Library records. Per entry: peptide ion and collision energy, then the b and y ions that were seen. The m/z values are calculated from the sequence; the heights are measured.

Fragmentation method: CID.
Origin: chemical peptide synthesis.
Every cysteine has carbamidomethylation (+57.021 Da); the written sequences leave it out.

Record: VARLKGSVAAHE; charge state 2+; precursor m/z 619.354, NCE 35
285.119; 12 <y2>,
313.211; 1 <b6++>,
327.214; 2 <b3>,
356.156; 4 <y3>,
356.727; 1 <b7++>,
406.261; 1 <b8++>,
427.194; 4 <y4>,
440.298; 1 <b4>,
441.780; 1 <b9++>,
456.251; 1 <y9++>,
477.298; 1 <b10++>,
526.262; 1 <y5>,
534.301; 1 <y10++>,
545.828; 100 <b11++>,
568.393; 6 <b5>,
613.294; 1 <y6>,
625.414; 1 <b6>,
670.315; 5 <y7>,
712.446; 1 <b7>,
798.410; 1 <y8>,
811.515; 6 <b8>,
882.552; 10 <b9>,
911.495; 2 <y9>,
953.589; 30 <b10>,
1067.596; 1 <y10>,
1090.648; 1 <b11>

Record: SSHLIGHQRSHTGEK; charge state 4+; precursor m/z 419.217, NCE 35
138.581; 1 <y2++>,
147.113; 8 <y1>,
167.092; 1 <y3++>,
175.071; 6 <b2>,
217.616; 2 <y4++>,
220.110; 1 <y6+++>,
269.653; 1 <b5++>,
276.155; 4 <y2>,
286.145; 1 <y5++>,
287.484; 1 <b8+++>,
298.164; 1 <b6++>,
312.130; 6 <b3>,
314.830; 1 <y8+++>,
329.661; 1 <y6++>,
333.177; 3 <y3>,
339.518; 1 <b9+++>,
360.516; 10 <y9+++>,
366.693; 13 <b7++>,
368.528; 1 <b10+++>,
379.523; 10 <y10+++>,
407.712; 16 <y7++>,
414.215; 1 <b11+++>,
425.214; 2 <b4>,
430.722; 1 <b8++>,
434.225; 4 <y4>,
447.897; 2 <b12+++>,
454.913; 35 <y12+++>,
466.904; 2 <b13+++>,
471.741; 21 <y8++>,
500.599; 100 <y13+++>,
508.773; 1 <b9++>,
509.919; 46 <b14+++>,
529.610; 7 <y14+++>,
538.298; 2 <b5>,
540.271; 2 <y9++>,
552.289; 4 <b10++>,
568.781; 17 <y10++>,
571.283; 1 <y5>,
595.320; 2 <b6>,
620.818; 3 <b11++>,
625.323; 9 <y11++>,
658.315; 1 <y6>,
671.342; 1 <b12++>,
681.865; 4 <y12++>,
699.853; 1 <b13++>,
732.379; 1 <b7>,
764.374; 1 <b14++>,
814.417; 1 <y7>,
1016.538; 1 <b9>,
1103.570; 1 <b10>

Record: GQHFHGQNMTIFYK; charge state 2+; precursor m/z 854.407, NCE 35
310.176; 9 <y2>,
323.146; 11 <b3>,
457.245; 41 <y3>,
470.215; 14 <b4>,
519.222; 5 <b9++>,
522.763; 10 <y8++>,
569.746; 11 <b10++>,
570.329; 20 <y4>,
607.274; 30 <b5>,
619.803; 13 <y10++>,
626.288; 19 <b11++>,
664.295; 12 <b6>,
671.376; 28 <y5>,
693.337; 22 <y11++>,
699.822; 35 <b12++>,
761.867; 93 <y12++>,
781.354; 53 <b13++>,
792.354; 32 <b7>,
802.417; 14 <y6>,
906.397; 9 <b8>,
916.460; 17 <y7>,
1037.437; 42 <b9>,
1044.518; 14 <y8>,
1101.540; 78 <y9>,
1138.485; 8 <b10>,
1238.599; 100 <y10>,
1251.569; 43 <b11>,
1385.667; 36 <y11>,
1398.637; 48 <b12>,
1561.700; 13 <b13>

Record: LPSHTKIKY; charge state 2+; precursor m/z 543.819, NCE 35
182.081; 6 <y1>,
211.144; 3 <b2>,
218.121; 1 <b4++>,
276.181; 1 <y4++>,
298.176; 1 <b3>,
310.176; 7 <y2>,
389.235; 3 <b7++>,
395.235; 8 <y6++>,
423.260; 3 <y3>,
435.235; 5 <b4>,
438.751; 22 <y7++>,
453.282; 100 <b8++>,
487.277; 50 <y8++>,
536.283; 6 <b5>,
551.355; 2 <y4>

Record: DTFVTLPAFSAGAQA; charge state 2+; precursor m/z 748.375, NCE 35
217.082; 1 <b2>,
218.114; 1 <y2>,
289.151; 1 <y3>,
346.172; 2 <y4>,
364.150; 2 <b3>,
417.209; 2 <y5>,
463.219; 4 <b4>,
504.241; 6 <y6>,
564.266; 8 <b5>,
651.310; 5 <y7>,
677.350; 64 <b6>,
722.347; 4 <y8>,
774.403; 1 <b7>,
819.400; 100 <y9>,
845.440; 2 <b8>,
932.484; 10 <y10>,
992.509; 4 <b9>,
1033.531; 12 <y11>,
1079.541; 1 <b10>,
1132.600; 1 <y12>,
1150.578; 2 <b11>,
1207.599; 1 <b12>,
1278.636; 2 <b13>,
1279.668; 1 <y13>,
1380.716; 1 <y14>,
1406.695; 1 <b14>

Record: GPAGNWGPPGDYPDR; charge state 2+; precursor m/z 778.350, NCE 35
226.119; 1 <b3>,
283.140; 1 <b4>,
290.146; 1 <y2>,
387.199; 19 <y3>,
397.183; 3 <b5>,
410.185; 1 <y7++>,
458.712; 6 <y8++>,
487.222; 1 <y9++>,
550.262; 74 <y4>,
580.262; 3 <y10++>,
583.262; 8 <b6>,
637.283; 1 <y11++>,
640.284; 6 <b7>,
665.289; 5 <y5>,
665.794; 5 <y12++>,
701.313; 2 <y13++>,
722.310; 7 <y6>,
737.337; 3 <b8>,
749.839; 3 <y14++>,
819.363; 14 <y7>,
834.389; 1 <b9>,
891.411; 2 <b10>,
916.416; 96 <y8>,
973.437; 100 <y9>,
1006.438; 47 <b11>,
1159.517; 26 <y10>,
1169.501; 10 <b12>,
1266.554; 1 <b13>,
1273.560; 5 <y11>,
1330.581; 6 <y12>,
1381.581; 7 <b14>,
1401.618; 3 <y13>

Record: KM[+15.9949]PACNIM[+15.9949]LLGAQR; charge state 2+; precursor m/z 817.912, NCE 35
276.138; 6 <b2>,
303.178; 2 <y2>,
373.190; 1 <b3>,
374.215; 2 <y3>,
416.196; 1 <b7++>,
431.236; 14 <y4>,
444.228; 1 <b4>,
459.266; 2 <y8++>,
516.287; 1 <y9++>,
544.320; 5 <y5>,
546.256; 1 <b9++>,
596.302; 1 <y10++>,
604.258; 1 <b5>,
631.309; 1 <b11++>,
631.821; 2 <y11++>,
657.404; 5 <y6>,
666.827; 1 <b12++>,
680.347; 27 <y12++>,
718.301; 1 <b6>,
730.857; 1 <b13++>,
753.865; 100 <y13++>,
804.440; 5 <y7>,
831.385; 1 <b7>,
917.524; 3 <y8>,
978.421; 1 <b8>,
1031.567; 5 <y9>,
1091.505; 1 <b9>,
1191.597; 6 <y10>,
1204.589; 3 <b10>,
1261.610; 1 <b11>,
1262.634; 2 <y11>,
1332.647; 1 <b12>,
1359.687; 39 <y12>,
1460.706; 2 <b13>,
1506.723; 1 <y13>

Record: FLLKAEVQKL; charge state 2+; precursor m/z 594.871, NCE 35
260.197; 26 <y2>,
261.160; 42 <b2>,
287.192; 1 <b5++>,
308.687; 1 <y5++>,
344.205; 1 <y6++>,
374.244; 10 <b3>,
388.255; 4 <y3>,
401.247; 1 <b7++>,
408.253; 6 <y7++>,
464.795; 57 <y8++>,
487.324; 18 <y4>,
502.339; 9 <b4>,
521.337; 25 <y9++>,
529.324; 38 <b9++>,
573.376; 11 <b5>,
616.366; 12 <y5>,
687.404; 49 <y6>,
702.419; 24 <b6>,
801.487; 35 <b7>,
815.499; 35 <y7>,
928.583; 41 <y8>,
929.545; 100 <b8>,
1041.667; 1 <y9>,
1057.641; 4 <b9>

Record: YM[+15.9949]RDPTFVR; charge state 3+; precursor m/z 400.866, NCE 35
175.119; 5 <y1>,
211.132; 3 <y3++>,
234.107; 2 <b3++>,
261.655; 1 <y4++>,
274.187; 10 <y2>,
291.621; 100 <b4++>,
310.182; 37 <y5++>,
311.106; 10 <b2>,
340.147; 6 <b5++>,
367.695; 12 <y6++>,
390.671; 32 <b6++>,
421.256; 49 <y3>,
445.746; 26 <y7++>,
464.205; 3 <b7++>,
467.207; 1 <b3>,
519.263; 15 <y8++>,
522.303; 10 <y4>,
582.234; 24 <b4>,
619.356; 37 <y5>,
679.287; 1 <b5>,
734.383; 1 <y6>,
780.334; 1 <b6>,
927.403; 1 <b7>,
1026.471; 1 <b8>

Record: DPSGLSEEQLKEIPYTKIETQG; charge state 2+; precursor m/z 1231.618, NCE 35
357.140; 1 <b4>,
434.188; 1 <y4>,
470.225; 1 <b5>,
547.272; 1 <y5>,
557.257; 1 <b6>,
657.315; 1 <b12++>,
675.367; 2 <y6>,
686.299; 1 <b7>,
760.422; 1 <y13++>,
762.383; 1 <b14++>,
776.415; 2 <y7>,
815.342; 3 <b8>,
824.451; 1 <y14++>,
888.973; 1 <y15++>,
894.439; 1 <b16++>,
939.478; 2 <y8>,
943.400; 4 <b9>,
953.494; 1 <y16++>,
958.486; 1 <b17++>,
997.010; 2 <y17++>,
1015.028; 3 <b18++>,
1036.531; 33 <y9>,
1053.552; 1 <y18++>,
1056.484; 7 <b10>,
1079.549; 7 <b19++>,
1082.063; 4 <y19++>,
1125.579; 9 <y20++>,
1130.073; 3 <b20++>,
1149.615; 5 <y10>,
1174.105; 100 <y21++>,
1184.579; 2 <b11>,
1194.102; 6 <b21++>